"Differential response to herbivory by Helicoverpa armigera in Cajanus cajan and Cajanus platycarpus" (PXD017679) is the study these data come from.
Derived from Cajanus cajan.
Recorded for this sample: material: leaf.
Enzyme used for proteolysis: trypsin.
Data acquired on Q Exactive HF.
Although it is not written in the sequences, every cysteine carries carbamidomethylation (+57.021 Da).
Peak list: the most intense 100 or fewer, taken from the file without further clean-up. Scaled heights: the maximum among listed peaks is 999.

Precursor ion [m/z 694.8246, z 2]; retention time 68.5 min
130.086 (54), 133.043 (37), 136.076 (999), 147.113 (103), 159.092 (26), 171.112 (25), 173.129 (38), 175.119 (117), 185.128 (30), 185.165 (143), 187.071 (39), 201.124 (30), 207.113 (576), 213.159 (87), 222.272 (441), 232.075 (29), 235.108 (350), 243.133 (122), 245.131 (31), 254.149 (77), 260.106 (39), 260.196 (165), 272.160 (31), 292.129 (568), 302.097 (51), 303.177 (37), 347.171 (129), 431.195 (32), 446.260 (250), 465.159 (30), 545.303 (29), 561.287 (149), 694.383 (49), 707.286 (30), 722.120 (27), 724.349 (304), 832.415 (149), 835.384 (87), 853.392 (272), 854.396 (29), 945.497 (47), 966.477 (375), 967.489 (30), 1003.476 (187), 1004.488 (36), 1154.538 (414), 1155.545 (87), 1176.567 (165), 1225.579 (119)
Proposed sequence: YAGMLEYDGELK - 99%
Modifications: none | Elemental formula: C62H93N13O21S | Calculated mass: 1387.6330 Da | Error: +1.2 ppm | Matched intensity: 73% | Bond coverage: 10 of 11 | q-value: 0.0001 | From protein: 2,3-bisphosphoglycerate-independent phosphoglycerate mutase (KK1_036212, A0A151RIP9) | Observed mass: 1387.635 Da | Order not shown by the fragments: G9-E10
Matched peaks: 130.086 -> y1-NH3 | 136.076 -> immonium Y | 147.113 -> y1 | 187.071 -> int GE | 207.113 -> a2 | 235.108 -> b2 | 243.133 -> int LE | 245.131 -> int ML | 260.106 -> int AGM | 260.196 -> y2 | 292.129 -> b3 | 302.097 -> int DGE | 431.195 -> int GMLE | 446.260 -> y4 | 465.159 -> int EYDG | 561.287 -> y5 | 724.349 -> y6 | 835.384 -> y7-H2O | 853.392 -> y7 | 854.396 -> y7 M+1 | 966.477 -> y8 | 967.489 -> y8 M+1 | 1154.538 -> y10 | 1155.545 -> y10 M+1 | 1225.579 -> y11